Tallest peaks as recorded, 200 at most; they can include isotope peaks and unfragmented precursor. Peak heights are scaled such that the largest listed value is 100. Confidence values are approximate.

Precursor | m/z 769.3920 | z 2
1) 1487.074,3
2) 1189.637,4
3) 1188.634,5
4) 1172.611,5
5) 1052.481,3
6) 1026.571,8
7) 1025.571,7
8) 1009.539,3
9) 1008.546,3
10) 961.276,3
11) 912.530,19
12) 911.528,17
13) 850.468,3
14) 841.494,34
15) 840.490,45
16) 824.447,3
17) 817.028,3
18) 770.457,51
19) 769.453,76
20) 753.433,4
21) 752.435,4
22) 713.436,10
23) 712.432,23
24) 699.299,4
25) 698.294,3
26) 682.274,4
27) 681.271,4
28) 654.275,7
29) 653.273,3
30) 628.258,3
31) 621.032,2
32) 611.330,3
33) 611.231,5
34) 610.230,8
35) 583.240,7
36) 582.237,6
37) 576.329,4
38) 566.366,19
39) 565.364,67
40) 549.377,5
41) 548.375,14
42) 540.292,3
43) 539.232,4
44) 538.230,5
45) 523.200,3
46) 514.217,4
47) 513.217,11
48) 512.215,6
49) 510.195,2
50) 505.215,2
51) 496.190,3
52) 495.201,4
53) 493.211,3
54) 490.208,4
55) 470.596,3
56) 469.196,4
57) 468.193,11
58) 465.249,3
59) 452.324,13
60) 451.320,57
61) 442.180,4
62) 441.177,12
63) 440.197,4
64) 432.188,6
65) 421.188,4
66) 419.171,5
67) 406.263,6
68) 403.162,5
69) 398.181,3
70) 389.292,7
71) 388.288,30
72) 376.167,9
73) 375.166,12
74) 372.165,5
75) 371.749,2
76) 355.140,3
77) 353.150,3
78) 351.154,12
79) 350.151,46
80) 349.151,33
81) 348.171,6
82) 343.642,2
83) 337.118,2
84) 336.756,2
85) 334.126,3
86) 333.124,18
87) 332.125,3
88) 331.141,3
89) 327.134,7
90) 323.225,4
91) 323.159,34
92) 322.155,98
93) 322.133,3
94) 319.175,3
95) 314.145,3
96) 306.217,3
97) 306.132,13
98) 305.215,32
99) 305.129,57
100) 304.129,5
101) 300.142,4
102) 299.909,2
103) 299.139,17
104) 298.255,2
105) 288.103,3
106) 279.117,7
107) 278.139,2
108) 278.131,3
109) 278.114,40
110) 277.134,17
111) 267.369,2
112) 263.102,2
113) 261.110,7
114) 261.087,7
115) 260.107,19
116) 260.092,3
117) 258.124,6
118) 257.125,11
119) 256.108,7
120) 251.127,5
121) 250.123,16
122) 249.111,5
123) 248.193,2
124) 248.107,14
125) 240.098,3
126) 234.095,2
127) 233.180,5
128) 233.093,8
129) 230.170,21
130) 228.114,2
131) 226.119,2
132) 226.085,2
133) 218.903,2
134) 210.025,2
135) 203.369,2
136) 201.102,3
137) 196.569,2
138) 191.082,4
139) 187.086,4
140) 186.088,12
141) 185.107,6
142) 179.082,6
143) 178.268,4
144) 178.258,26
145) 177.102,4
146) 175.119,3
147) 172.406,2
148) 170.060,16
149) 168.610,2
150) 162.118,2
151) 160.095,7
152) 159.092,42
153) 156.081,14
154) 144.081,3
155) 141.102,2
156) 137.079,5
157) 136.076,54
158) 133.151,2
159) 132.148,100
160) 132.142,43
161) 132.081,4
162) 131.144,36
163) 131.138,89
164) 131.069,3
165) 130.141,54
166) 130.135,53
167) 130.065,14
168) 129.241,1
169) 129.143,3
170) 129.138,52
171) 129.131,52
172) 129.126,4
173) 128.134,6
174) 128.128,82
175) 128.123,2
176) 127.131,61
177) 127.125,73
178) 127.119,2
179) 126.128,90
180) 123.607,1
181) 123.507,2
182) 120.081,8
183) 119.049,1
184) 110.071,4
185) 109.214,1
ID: WYYNAAGFNK(+304.21)
Assignment confidence: 99%
Explained intensity: 67%; Cleavages seen: 7 of 9; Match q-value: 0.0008; Protein match: Cytochrome b-c1 complex subunit 7 (Uqcrb, Q9D855); Location: 20-29; Species: Mus musculus; Residues the ladder does not order: W1-Y2, A6-G7
Marked peaks: 120.08 immonium F, 126.13 tag reporter, 127.12 tag reporter, 127.13 tag reporter, 127.13 tag reporter, 128.12 tag reporter, 128.13 tag reporter, 128.13 tag reporter, 129.13 tag reporter, 129.13 tag reporter, 129.14 tag reporter, 129.14 tag reporter, 130.14 tag reporter, 130.14 tag reporter, 131.14 tag reporter, 131.14 tag reporter, 132.14 tag reporter, 132.15 tag reporter, 133.15 tag reporter, 136.08 immonium Y, 137.08 immonium Y isotope, 159.09 immonium W, 160.10 immonium W isotope, 186.09 int. NA, 257.13 int. NAA, 278.11 int. YN, 279.12 int. YN isotope, 299.14 int. YY-CO, 300.14 int. YY-CO isotope, 305.22 intact tag, 306.22 intact tag isotope, 314.15 int. NAAG, 322.16 a2, 323.16 a2 isotope, 327.13 int. YY, 349.15 int. YNA, 350.15 b2, 351.15 b2 isotope, 441.18 int. YYN, 442.18 int. YYN isotope, 451.32 y1, 452.32 y1 isotope, 495.20 b3-H2O, 512.22 int. YYNA, 513.22 b3, 514.22 b3 isotope, 565.36 y2, 566.37 y2 isotope, 610.23 b4-NH3, 611.23 b4-NH3 isotope, 681.27 b5-NH3, 698.29 b5, 712.43 y3, 713.44 y3 isotope, 840.49 y5, 841.49 y5 isotope, 911.53 y6, 912.53 y6 isotope, 1008.55 y7-NH3, 1025.57 y7, 1026.57 y7 isotope, 1188.63 y8, 1189.64 y8 isotope

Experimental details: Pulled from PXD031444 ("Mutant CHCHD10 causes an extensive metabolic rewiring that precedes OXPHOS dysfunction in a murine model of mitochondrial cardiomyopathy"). Species: Mus musculus. Sample conditions: material: heart. The protein sample was treated with trypsin for digestion. Instrument: Orbitrap Fusion Lumos, HCD.